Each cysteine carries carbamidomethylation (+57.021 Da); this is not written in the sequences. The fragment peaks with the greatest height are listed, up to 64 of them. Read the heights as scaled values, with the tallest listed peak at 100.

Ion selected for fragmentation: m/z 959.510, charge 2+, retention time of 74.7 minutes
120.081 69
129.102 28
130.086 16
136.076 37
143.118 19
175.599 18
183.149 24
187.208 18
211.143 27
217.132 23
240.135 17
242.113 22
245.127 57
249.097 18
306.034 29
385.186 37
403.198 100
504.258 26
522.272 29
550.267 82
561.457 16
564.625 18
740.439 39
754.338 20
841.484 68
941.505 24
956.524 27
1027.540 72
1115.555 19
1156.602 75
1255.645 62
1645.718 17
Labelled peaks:
740.439	y7
841.484	y8 +T
956.524	y9 +D
1027.540	y10 +A
1156.602	y11 +E
1255.645	y12 +V
245.127	b2 +[+26.0157]-AF
403.198	b4 +TG
550.267	b5 +F
385.186	b4-H2O
217.132	a2
522.272	a5
120.081	Imm-F
Assignment: [+26.0157]-AFTGFIVEADTPGIQIGR (85%)
Modified residues: an acetaldehyde adduct on the N-terminus | Calculated monoisotopic mass: 1916.9996 Da | Matched intensity: 64% | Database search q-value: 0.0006 | Protein's organism: Homo sapiens | Neutral mass: 1917.005 Da

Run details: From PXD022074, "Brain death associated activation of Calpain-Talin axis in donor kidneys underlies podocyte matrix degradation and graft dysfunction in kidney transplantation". Sample source (organism): Homo sapiens. Proteolysis: trypsin. The mass spectrometer used for acquisition was Q Exactive HF.